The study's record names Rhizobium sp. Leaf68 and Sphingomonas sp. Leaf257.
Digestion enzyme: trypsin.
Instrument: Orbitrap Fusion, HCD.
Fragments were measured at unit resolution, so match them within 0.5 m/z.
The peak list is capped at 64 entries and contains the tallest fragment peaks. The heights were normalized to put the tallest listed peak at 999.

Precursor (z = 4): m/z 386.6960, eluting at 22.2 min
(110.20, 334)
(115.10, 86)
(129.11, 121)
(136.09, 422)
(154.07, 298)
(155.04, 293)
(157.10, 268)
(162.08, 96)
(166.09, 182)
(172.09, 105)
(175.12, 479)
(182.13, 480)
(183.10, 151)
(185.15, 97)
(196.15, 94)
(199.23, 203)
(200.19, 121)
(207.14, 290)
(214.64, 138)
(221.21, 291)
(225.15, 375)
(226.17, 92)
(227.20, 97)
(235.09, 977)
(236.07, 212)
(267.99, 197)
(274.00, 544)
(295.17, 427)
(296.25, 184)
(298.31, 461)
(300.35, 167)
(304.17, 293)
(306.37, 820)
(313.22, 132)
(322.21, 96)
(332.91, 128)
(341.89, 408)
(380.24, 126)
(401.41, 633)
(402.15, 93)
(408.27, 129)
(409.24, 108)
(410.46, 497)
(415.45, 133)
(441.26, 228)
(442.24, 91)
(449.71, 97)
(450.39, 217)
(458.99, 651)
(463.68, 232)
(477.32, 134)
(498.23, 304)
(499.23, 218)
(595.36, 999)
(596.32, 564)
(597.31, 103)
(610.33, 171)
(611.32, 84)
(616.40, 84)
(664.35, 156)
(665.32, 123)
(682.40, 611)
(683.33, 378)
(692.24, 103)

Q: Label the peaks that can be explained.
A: [(175.12, "y1 +R"), (304.17, "y2 +E"), (441.26, "y3 +H"), (498.23, "y4 +G"), (595.36, "y5 +P"), (298.31, "y5(2+)"), (682.40, "y6 +S"), (341.89, "y6(2+)"), (410.46, "y7(2+) +H"), (274.00, "y7(3+)"), (458.99, "y8(2+) +P"), (306.37, "y8(3+)"), (616.40, "y11(2+) +LSD"), (313.22, "b3 +QAL"), (182.13, "b2-H2O"), (295.17, "b3-H2O"), (408.27, "b4-H2O"), (610.33, "b6-H2O"), (172.09, "a2"), (157.10, "y1-H2O or b3(2+)"), (110.20, "imm(H)"), (442.24, "y3 iso1")]

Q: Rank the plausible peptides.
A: QALLSDPHSPGHER
How sure: firm
Also possible: none in contention

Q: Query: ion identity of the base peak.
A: That's y5 at m/z 595.36, in other words the last 5 residues (PGHER), charge 1+.

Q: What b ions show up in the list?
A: b3.

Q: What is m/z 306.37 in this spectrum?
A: m/z 306.37 is due to y8(3+), that is, the last 8 residues (PHSPGHER), charge 3+.

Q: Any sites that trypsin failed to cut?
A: No.